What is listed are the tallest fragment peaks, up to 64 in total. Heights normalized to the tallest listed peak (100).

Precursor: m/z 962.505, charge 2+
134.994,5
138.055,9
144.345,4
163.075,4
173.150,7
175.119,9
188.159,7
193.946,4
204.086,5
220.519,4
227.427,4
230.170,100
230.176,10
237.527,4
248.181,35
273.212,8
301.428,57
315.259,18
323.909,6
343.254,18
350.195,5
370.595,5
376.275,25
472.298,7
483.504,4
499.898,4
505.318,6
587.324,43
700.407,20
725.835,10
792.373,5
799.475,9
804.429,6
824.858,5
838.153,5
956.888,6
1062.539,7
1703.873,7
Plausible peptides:
1. [TMT6plex]-LEDLVQESM[Oxidation]EEK[TMT6plex]: secure, 99%
Chemical formula: C76[13C]8H140N16[15N]2O30S; Matched intensity: 51%; Bond coverage: 7 of 11; Order not fixed by the main ion series: Q6-E10
Annotated peaks:
m/z 230.170: intact tag
m/z 315.259: a1
m/z 343.254: b1
m/z 376.275: y1
m/z 472.298: b2
m/z 505.318: y2
m/z 587.324: b3
m/z 700.407: b4
m/z 799.475: b5
m/z 804.429: y5-CH4SO

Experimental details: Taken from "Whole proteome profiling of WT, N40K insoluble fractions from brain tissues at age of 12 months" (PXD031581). Sample source (organism): Mus musculus. Sample details: run type: fraction series; material: hippocampus; time: 12 months of age; extract: RIPA-insoluble fraction (8 M urea, 2% SDS); tmt mix: wild type and N40K transgenic; fraction: 33. Proteins were digested with trypsin. Instrument: Q Exactive HF (fragmentation by HCD).